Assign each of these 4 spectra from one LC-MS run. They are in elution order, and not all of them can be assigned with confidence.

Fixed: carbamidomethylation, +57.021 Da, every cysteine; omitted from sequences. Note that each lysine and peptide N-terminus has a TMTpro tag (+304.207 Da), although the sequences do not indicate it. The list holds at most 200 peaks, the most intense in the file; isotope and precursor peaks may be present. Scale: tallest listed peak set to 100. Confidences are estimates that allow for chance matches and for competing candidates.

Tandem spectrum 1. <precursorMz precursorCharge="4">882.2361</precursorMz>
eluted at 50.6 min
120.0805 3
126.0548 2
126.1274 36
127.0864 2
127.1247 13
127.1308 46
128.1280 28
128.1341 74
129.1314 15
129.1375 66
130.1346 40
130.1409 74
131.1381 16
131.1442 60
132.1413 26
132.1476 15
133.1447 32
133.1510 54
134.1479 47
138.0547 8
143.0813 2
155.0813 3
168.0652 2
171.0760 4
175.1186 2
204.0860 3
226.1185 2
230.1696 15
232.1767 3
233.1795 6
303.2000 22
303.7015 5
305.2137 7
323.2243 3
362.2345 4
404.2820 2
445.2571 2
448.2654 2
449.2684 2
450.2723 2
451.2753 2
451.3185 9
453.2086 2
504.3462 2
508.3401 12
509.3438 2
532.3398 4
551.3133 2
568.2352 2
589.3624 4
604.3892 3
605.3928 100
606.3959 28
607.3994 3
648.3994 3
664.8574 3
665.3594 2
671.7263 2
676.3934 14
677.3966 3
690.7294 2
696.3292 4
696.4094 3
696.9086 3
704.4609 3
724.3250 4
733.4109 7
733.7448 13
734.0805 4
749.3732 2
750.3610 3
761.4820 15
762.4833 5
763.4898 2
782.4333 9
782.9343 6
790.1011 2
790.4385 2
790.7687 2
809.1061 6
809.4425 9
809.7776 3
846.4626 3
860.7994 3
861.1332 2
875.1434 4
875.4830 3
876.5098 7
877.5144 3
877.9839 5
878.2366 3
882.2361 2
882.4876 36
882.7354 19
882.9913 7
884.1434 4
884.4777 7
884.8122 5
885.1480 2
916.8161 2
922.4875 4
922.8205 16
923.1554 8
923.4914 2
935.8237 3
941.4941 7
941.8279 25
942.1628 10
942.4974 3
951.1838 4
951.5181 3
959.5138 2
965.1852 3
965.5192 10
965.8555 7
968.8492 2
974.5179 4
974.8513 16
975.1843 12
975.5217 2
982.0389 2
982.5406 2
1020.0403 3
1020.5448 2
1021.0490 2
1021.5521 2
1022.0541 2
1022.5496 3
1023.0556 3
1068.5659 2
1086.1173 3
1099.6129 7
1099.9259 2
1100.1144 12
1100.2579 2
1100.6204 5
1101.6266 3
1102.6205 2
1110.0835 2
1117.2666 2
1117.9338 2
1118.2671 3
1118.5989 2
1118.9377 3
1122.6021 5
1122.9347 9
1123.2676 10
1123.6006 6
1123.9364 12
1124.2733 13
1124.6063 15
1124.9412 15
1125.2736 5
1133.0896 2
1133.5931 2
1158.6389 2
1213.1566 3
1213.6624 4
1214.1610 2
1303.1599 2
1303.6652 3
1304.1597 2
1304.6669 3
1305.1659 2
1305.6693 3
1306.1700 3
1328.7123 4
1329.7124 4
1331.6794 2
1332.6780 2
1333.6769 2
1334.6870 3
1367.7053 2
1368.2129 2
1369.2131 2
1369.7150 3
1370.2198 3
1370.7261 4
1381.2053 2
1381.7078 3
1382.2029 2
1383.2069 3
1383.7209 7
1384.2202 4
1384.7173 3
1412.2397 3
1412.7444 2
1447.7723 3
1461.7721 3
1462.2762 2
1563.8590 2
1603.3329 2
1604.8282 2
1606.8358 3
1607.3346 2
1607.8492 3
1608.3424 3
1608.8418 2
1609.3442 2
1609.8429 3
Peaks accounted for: none made
Match: no peptide assigned

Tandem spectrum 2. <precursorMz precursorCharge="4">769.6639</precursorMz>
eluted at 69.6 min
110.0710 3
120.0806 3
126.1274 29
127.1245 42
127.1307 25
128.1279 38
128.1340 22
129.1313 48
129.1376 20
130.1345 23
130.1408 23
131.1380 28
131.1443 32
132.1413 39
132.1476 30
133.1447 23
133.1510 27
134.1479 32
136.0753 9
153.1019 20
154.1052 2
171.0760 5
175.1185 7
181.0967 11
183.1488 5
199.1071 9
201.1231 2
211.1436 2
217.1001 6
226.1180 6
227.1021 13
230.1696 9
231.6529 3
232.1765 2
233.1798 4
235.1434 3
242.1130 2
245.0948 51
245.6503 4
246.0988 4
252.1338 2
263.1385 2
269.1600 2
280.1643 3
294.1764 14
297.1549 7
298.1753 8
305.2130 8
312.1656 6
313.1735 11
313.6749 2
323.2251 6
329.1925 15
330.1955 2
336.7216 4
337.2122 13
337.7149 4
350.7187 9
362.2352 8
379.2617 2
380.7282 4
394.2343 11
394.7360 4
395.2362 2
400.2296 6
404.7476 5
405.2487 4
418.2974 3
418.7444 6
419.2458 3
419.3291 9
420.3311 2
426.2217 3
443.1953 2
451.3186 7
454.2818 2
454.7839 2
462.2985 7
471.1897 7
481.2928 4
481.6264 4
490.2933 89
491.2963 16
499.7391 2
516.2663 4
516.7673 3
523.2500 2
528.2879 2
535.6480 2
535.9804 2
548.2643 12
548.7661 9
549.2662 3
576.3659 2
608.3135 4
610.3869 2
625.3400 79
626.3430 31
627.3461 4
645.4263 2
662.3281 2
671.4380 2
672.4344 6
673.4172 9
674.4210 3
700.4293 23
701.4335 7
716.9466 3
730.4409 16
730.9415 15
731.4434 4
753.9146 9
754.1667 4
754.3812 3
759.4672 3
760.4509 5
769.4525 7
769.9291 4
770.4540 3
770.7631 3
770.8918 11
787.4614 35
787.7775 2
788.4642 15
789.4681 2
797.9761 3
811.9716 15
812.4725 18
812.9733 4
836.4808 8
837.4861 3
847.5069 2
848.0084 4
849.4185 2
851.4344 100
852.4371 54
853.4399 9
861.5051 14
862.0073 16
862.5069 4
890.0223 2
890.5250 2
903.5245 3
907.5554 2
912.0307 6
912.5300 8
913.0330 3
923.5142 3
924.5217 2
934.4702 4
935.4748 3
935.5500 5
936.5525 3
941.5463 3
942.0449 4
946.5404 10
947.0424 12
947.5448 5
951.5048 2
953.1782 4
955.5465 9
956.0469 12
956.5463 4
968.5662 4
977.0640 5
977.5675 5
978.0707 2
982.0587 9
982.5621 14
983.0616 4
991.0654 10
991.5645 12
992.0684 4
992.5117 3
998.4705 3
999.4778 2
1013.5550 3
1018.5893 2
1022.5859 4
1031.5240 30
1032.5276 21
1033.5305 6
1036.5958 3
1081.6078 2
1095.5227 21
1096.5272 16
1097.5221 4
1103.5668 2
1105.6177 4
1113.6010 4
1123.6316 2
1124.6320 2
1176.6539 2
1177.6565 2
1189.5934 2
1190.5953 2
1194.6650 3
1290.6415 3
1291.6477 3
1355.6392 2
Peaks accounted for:
851.43 → y8
490.29 → b2
625.34 → y6
852.44 → y8 iso1
245.09 → PM[Oxidation] internal
129.13 → reporter ion
127.12 → reporter ion
132.14 → reporter ion
128.13 → reporter ion
787.46 → b5
131.14 → reporter ion
134.15 → reporter ion
626.34 → y6 iso1
1031.52 → y10-CH4SO
132.15 → reporter ion
126.13 → reporter ion
131.14 → reporter ion
133.15 → reporter ion
127.13 → reporter ion
700.43 → b4
133.14 → reporter ion
130.13 → reporter ion
130.14 → reporter ion
128.13 → reporter ion
1032.53 → y10-CH4SO iso1
1095.52 → y10
129.14 → reporter ion
812.47 → b9++ iso1
491.30 → b2 iso1
730.44 → b8++
1096.53 → y10 iso1
862.01 → b10++ iso1
811.97 → b9++
329.19 → y3
788.46 → b5 iso1
730.94 → b8++ iso1
861.51 → b10++
982.56 → b13-H2O++ iso1
227.10 → PE internal
991.56 → b13++ iso1
548.26 → y10++
947.04 → b12-H2O++ iso1
956.05 → b12++ iso1
313.17 → y6++
946.54 → b12-H2O++
991.07 → b13++
982.06 → b13-H2O++
853.44 → y8 iso2
673.42 → PE[Methyl]K internal
136.08 → imm. Y
955.55 → b12++
548.77 → y10++ iso1
199.11 → PE-CO internal
836.48 → PE[Methyl]KY internal
912.53 → b11++ iso1
305.21 → whole tag
362.24 → b1
298.18 → PLS internal
297.15 → PQA internal
471.19 → PM[Oxidation]PE internal
701.43 → b4 iso1
175.12 → y1
462.30 → a2
672.43 → a4
400.23 → y4
217.10 → PM[Oxidation]-CO internal
226.12 → QP internal
912.03 → b11++
312.17 → y3-NH3
1033.53 → y10-CH4SO iso2
947.54 → b12-H2O++ iso2
760.45 → SPE[Methyl]K internal
183.15 → PL-CO internal
935.55 → PE[Methyl]KYV internal
731.44 → b8++ iso2
516.27 → y10-CH4SO++
992.07 → b13++ iso2
983.06 → b13-H2O++ iso2
862.51 → b10++ iso2
1097.52 → y10 iso2
934.47 → y9-CH4SO
246.10 → PM[Oxidation] internal iso1
608.31 → y6-NH3
627.35 → y6 iso2
956.55 → b12++ iso2
812.97 → b9++ iso2
837.49 → PE[Methyl]KY internal iso1
1291.65 → y13-CH4SO iso1
516.77 → y10-CH4SO++ iso1
903.52 → b11-NH3++
1290.64 → y13-CH4SO
936.55 → PE[Methyl]KYV internal iso1
674.42 → PE[Methyl]K internal iso1
913.03 → b11++ iso2
754.38 → y7
1036.60 → PE[Methyl]KYVT internal
998.47 → y9
549.27 → y10++ iso2
935.47 → y9-CH4SO iso1
426.22 → y8++
280.16 → PLS-H2O internal
759.47 → a5
235.14 → YV-CO internal
523.25 → PEPQA internal
528.29 → y5
330.20 → y3 iso1
1189.59 → y12-CH4SO
263.14 → YV internal
999.48 → y9 iso1
1190.60 → y12-CH4SO iso1
789.47 → b5 iso2
313.67 → y6++ iso1
201.12 → LS internal
211.14 → PL internal
576.37 → E[Methyl]K internal
499.74 → y9++
Match: GQPLSPE[Methyl]KYVTSAPM[Oxidation]PEPQAPGR (85%)

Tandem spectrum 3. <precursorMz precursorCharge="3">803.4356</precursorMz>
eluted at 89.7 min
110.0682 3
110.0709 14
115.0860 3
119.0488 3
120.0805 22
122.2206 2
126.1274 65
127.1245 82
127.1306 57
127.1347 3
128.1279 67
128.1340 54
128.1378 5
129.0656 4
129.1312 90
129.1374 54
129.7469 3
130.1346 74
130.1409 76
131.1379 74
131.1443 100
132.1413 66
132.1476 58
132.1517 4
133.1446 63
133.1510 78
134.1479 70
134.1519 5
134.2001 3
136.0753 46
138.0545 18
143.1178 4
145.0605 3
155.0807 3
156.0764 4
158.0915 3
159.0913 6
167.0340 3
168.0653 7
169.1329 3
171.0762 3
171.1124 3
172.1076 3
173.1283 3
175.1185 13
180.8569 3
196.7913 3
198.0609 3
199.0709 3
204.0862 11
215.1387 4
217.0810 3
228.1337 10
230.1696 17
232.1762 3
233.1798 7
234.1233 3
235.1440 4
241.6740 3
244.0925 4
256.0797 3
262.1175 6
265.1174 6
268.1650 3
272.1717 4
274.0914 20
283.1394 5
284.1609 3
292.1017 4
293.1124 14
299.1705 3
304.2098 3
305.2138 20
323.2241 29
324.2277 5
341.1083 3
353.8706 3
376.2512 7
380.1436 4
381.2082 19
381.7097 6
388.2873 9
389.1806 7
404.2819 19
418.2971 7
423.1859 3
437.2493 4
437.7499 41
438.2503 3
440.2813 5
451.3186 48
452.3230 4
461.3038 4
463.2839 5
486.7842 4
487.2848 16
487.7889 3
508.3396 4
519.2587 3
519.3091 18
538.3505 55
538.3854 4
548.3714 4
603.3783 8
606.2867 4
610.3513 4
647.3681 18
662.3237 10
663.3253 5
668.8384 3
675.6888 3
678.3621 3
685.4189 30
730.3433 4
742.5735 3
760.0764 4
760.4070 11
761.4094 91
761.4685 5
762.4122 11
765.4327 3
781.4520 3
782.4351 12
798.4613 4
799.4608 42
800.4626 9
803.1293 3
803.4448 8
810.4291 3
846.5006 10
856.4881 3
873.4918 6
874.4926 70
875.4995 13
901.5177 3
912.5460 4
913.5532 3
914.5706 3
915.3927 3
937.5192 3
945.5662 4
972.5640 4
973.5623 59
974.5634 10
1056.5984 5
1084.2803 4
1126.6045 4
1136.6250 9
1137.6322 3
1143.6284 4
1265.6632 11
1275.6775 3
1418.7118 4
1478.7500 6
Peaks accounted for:
131.14 → reporter ion
761.41 → b4
129.13 → reporter ion
127.12 → reporter ion
133.15 → reporter ion
130.14 → reporter ion
130.13 → reporter ion
131.14 → reporter ion
874.49 → b5
134.15 → reporter ion
128.13 → reporter ion
132.14 → reporter ion
126.13 → reporter ion
133.14 → reporter ion
973.56 → b6
132.15 → reporter ion
127.13 → reporter ion
538.35 → y2
128.13 → reporter ion
129.14 → reporter ion
451.32 → y1
136.08 → imm. Y
799.46 → y4
685.42 → y3
120.08 → imm. F
305.21 → whole tag
404.28 → b1
647.37 → b3
519.31 → b2
293.11 → YE internal
875.50 → b5 iso1
782.44 → y4-NH3
762.41 → b4 iso1
1265.66 → b8
974.56 → b6 iso1
228.13 → NL internal
846.50 → a5
1136.63 → b7
800.46 → y4 iso1
1478.75 → b11-H2O
265.12 → YE-CO internal
262.12 → NF internal
1056.60 → y7
134.15 → reporter ion
128.14 → reporter ion
945.57 → a6
132.15 → reporter ion
1418.71 → y10-NH3
244.09 → N[Deamidated]Q internal
1143.63 → y8
452.32 → y1 iso1
380.14 → YES internal
1126.60 → y8-NH3
912.55 → y5
1137.63 → b7 iso1
127.13 → reporter ion
199.07 → ES-H2O internal
234.12 → NF-CO internal
217.08 → ES internal
145.06 → SG internal
913.55 → y5 iso1
781.45 → y4-H2O
856.49 → b5-H2O
Match: VN[Deamidated]QNLVYESGSLNFSK (98%)

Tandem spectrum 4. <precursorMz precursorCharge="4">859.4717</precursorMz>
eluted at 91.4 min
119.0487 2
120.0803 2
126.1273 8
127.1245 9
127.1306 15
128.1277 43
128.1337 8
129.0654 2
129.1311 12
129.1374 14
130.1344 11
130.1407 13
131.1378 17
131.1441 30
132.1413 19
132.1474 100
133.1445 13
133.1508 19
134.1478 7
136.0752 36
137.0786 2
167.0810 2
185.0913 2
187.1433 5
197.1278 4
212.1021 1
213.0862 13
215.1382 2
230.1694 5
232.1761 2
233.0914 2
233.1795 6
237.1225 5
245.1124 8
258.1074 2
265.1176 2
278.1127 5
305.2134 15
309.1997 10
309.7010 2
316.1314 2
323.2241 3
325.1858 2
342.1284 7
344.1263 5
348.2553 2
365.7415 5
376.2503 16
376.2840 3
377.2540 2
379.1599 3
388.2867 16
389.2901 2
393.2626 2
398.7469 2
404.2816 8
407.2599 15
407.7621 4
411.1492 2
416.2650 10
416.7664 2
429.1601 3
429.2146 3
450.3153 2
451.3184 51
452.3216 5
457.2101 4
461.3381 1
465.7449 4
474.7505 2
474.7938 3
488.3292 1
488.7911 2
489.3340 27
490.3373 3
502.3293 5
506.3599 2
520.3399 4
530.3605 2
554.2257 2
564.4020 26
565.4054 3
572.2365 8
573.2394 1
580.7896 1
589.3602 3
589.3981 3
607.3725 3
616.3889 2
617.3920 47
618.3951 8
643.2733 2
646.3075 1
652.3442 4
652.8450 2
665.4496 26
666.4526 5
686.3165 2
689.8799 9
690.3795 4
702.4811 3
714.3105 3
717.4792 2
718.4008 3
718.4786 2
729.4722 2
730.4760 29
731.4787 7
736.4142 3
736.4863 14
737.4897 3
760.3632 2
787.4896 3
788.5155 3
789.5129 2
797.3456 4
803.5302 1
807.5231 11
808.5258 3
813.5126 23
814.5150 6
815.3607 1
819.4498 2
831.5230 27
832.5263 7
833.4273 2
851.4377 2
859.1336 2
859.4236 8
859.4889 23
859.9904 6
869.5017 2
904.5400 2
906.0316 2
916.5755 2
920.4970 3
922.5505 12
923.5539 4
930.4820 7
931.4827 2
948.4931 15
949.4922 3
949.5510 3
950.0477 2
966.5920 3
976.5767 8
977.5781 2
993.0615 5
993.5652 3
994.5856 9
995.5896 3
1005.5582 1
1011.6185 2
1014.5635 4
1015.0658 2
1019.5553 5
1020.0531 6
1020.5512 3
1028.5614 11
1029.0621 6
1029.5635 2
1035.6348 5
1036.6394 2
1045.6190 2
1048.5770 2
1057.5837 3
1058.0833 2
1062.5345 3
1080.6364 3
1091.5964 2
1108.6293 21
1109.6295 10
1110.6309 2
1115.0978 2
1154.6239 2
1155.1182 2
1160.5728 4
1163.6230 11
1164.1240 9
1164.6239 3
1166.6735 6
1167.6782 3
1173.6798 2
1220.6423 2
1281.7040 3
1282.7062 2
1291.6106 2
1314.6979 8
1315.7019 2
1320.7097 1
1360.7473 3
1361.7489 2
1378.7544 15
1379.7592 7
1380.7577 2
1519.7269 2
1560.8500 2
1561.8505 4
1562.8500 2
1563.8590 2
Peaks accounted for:
132.15 → reporter ion
451.32 → y1
617.39 → b3
128.13 → reporter ion
136.08 → imm. Y
131.14 → reporter ion
730.48 → b4
831.52 → b5
489.33 → b2
665.45 → y3
564.40 → y2
813.51 → b5-H2O
1108.63 → b7
133.15 → reporter ion
132.14 → reporter ion
131.14 → reporter ion
376.25 → b1
127.13 → reporter ion
305.21 → whole tag
1378.75 → y10
948.49 → PDESSK internal
129.14 → reporter ion
736.49 → y4
130.14 → reporter ion
213.09 → PD internal
133.14 → reporter ion
129.13 → reporter ion
922.55 → y6
1028.56 → b13++
807.52 → y5
130.13 → reporter ion
1163.62 → y16++
1109.63 → b7 iso1
127.12 → reporter ion
994.59 → b6
1164.12 → y16++ iso1
689.88 → y10++
128.13 → reporter ion
618.40 → b3 iso1
976.58 → b6-H2O
126.13 → reporter ion
572.24 → PN[Deamidated]MID internal
342.13 → PDE internal
832.53 → b5 iso1
134.15 → reporter ion
731.48 → b4 iso1
1379.76 → y10 iso1
1029.06 → b13++ iso1
1166.67 → y8
814.52 → b5-H2O iso1
1020.05 → b13-H2O++ iso1
344.13 → PN[Deamidated]M internal
187.14 → LT-CO internal
1035.63 → y7
993.06 → y13++
502.33 → SK-H2O internal
666.45 → y3 iso1
452.32 → y1 iso1
1019.56 → b13-H2O++
278.11 → YN internal
237.12 → TY-CO internal
457.21 → PN[Deamidated]MI internal
690.38 → y10++ iso1
197.13 → LT-H2O internal
520.34 → SK internal
923.55 → y6 iso1
565.41 → y2 iso1
490.34 → b2 iso1
1057.58 → y14++
808.53 → y5 iso1
607.37 → SSK internal
1360.75 → y10-H2O
1020.55 → b13-H2O++ iso2
995.59 → b6 iso1
993.57 → y13++ iso1
736.41 → ESSK internal
949.49 → PDESSK internal iso1
1164.62 → y16++ iso2
702.48 → a4
1281.70 → y9
966.59 → a6
737.49 → y4 iso1
1080.64 → a7
429.16 → PDES internal
1167.68 → y8 iso1
589.36 → SSK-H2O internal
379.16 → TYN internal
589.40 → a3
949.55 → y12++
1110.63 → b7 iso2
1154.62 → y16-H2O++
906.03 → y11++
977.58 → b6-H2O iso1
215.14 → LT internal
185.09 → PD-CO internal
1048.58 → y14-H2O++
1115.10 → y15++
137.08 → imm. Y iso1
950.05 → y12++ iso1
643.27 → PN[Deamidated]MIDA internal
1058.08 → y14++ iso1
1029.56 → b13++ iso2
904.54 → y6-H2O
530.36 → KP internal
1036.64 → y7 iso1
1361.75 → y10-H2O iso1
718.48 → y4-H2O
1091.60 → b7-NH3
265.12 → TY internal
1220.64 → y17++
258.11 → DAA internal
1155.12 → y16-H2O++ iso1
348.26 → a1
377.25 → b1 iso1
1380.76 → y10 iso2
1282.71 → y9 iso1
212.10 → NP internal
803.53 → a5
1320.71 → b9
573.24 → PN[Deamidated]MID internal iso1
461.34 → a2
Match: AIQLTYNPDESSKPN[Deamidated]MIDAATLK isolated at M+1 (90%)

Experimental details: The sample originates from Homo sapiens. Proteolytic enzyme: trypsin. Mass spectrometer: Orbitrap Exploris 480. Fragmentation method: HCD.